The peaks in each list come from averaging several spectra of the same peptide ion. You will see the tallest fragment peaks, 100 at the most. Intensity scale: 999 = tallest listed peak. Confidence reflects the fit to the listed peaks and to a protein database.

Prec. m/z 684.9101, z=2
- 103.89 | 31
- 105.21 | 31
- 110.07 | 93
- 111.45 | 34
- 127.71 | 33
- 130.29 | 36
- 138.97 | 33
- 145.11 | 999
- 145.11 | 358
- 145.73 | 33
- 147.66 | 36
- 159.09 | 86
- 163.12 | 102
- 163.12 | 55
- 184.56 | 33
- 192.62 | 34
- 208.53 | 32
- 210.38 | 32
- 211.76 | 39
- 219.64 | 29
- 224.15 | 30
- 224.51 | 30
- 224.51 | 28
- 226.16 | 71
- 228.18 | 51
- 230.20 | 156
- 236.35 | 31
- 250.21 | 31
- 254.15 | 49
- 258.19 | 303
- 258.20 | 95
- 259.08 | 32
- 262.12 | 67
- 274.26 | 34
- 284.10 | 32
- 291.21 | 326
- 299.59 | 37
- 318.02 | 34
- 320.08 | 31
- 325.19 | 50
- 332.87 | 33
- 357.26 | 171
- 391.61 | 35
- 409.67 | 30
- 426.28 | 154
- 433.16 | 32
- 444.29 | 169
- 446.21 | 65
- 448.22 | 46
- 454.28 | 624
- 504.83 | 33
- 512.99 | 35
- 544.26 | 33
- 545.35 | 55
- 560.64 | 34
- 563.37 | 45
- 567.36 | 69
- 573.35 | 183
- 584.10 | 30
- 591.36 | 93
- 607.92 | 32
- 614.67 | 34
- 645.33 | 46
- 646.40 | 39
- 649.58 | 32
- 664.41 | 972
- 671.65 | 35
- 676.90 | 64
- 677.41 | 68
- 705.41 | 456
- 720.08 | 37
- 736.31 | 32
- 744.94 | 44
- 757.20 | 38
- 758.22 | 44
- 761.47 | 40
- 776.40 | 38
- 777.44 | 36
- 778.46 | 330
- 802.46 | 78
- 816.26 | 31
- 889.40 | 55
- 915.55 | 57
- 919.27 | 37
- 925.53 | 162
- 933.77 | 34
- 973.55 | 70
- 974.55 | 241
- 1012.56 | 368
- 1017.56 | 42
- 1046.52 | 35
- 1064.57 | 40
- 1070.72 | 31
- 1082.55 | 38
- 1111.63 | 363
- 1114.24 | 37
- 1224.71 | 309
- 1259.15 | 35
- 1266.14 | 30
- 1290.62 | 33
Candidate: (itraq4)-IVSFNPIYK(itraq4)
How sure: 99%
Formula: C61[13C]6H105N13[15N]2O15
Calculated monoisotopic mass: 1367.8057 Da
Explained intensity: 63%
Annotation:
145.11	whole tag
230.20	a1+
258.19	b1+
262.12	internal FN
291.21	y1+
325.19	internal NPI
357.26	b2+
426.28	b3-H2O+
444.29	b3+
446.21	internal SFNP
448.22	internal VSFN
454.28	y2+
563.37	a4+
567.36	y3+
573.35	b4-H2O+
591.36	b4+
646.40	y4-H2O+
664.41	y4+
677.41	a5+
705.41	b5+
778.46	y5+
802.46	b6+
915.55	b7+
925.53	y6+
1012.56	y7+
1111.63	y8+

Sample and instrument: Organism of origin: Plasmodium falciparum. For these spectra the fragmentation method was HCD.